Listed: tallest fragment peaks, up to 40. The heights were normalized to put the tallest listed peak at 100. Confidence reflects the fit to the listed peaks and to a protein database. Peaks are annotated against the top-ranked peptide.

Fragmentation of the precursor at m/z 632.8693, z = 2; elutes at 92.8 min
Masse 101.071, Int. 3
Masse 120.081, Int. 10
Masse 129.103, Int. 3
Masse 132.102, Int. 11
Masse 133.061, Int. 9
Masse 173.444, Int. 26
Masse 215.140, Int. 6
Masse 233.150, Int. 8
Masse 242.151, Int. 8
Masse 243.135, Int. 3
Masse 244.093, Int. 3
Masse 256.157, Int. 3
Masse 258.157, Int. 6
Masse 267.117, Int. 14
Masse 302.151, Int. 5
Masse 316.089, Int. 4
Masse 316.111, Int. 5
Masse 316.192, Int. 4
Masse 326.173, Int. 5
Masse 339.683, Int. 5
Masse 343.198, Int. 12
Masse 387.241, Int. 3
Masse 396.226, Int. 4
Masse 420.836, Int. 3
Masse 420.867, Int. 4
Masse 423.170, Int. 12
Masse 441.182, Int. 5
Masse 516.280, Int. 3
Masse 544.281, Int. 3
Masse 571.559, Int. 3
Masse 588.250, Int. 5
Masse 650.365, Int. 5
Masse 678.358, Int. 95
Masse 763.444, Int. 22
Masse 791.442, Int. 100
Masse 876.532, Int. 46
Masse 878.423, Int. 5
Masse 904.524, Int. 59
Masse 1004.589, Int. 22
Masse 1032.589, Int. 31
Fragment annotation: y1 at 132.102; y2 at 233.150; b2 at 258.157; b6 at 678.358; b6++ at 339.683; b7 at 791.442; b7++ at 396.226; b8 at 904.524; b9 at 1032.589; y2-H2O at 215.140; y3-H2O at 343.198; a6 at 650.365; a7 at 763.444; a8 at 876.532; a9 at 1004.589; int LQ at 242.151; int EL at 243.135; immonium Q at 101.071
Top hit: RTPPPELLQTL, almost certain, 99%
Modified residues: none; Molecular formula: C57H97N15O17; Bonds covered: 6 of 10; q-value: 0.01; Protein match: Huntingtin (HTT, P42858); Position in protein: 385-395; Taxon: Homo sapiens

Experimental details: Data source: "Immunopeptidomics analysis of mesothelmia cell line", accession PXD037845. Taxon: Homo sapiens. Keep in mind that nobody digested this sample with a protease before measuring it. Acquisition instrument: Orbitrap Fusion.